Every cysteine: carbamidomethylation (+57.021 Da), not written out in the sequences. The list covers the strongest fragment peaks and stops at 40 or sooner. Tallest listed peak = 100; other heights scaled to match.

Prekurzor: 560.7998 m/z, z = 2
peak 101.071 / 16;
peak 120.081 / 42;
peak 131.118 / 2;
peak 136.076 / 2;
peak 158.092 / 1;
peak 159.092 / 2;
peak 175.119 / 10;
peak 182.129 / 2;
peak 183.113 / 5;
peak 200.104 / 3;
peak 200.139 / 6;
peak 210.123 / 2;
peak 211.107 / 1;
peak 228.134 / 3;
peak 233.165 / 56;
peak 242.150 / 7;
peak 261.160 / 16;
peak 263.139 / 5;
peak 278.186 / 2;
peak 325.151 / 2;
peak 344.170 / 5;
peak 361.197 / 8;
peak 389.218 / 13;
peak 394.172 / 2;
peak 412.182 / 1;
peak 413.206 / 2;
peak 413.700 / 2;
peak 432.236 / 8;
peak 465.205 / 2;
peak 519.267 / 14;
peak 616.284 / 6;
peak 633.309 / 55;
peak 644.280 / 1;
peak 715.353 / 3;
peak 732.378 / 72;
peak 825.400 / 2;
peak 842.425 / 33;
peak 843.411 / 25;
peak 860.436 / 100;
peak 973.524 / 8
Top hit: FLQVNSAWR
Chance of being right: 99%
Modifications: none | Theoretical neutral mass: 1119.5825 Da | Mass error: +2.2 ppm | Bond coverage: 8 of 8 | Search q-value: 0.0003 | Precursor neutral mass: 1119.585 Da | Order taken from the database: none
Fragment ions:
- imm(Q), 101.071
- imm(F), 120.081
- y1-NH3, 158.092
- imm(W), 159.092
- y1, 175.119
- QV-CO internal, 200.139
- QV internal, 228.134
- a2, 233.165
- LQ internal, 242.150
- b2, 261.160
- y2-NH3, 344.170
- y2, 361.197
- b3, 389.218
- y3, 432.236
- y4, 519.267
- y5-NH3, 616.284
- y5, 633.309
- y6-NH3, 715.353
- y6, 732.378
- y7-H2O, 842.425
- y7-NH3, 843.411
- y7, 860.436
- y8, 973.524

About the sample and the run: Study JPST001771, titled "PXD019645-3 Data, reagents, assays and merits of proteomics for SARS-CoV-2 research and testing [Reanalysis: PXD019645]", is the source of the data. The sample: material: cells. The proteins underwent trypsin digestion. These spectra were measured on Orbitrap Fusion Lumos.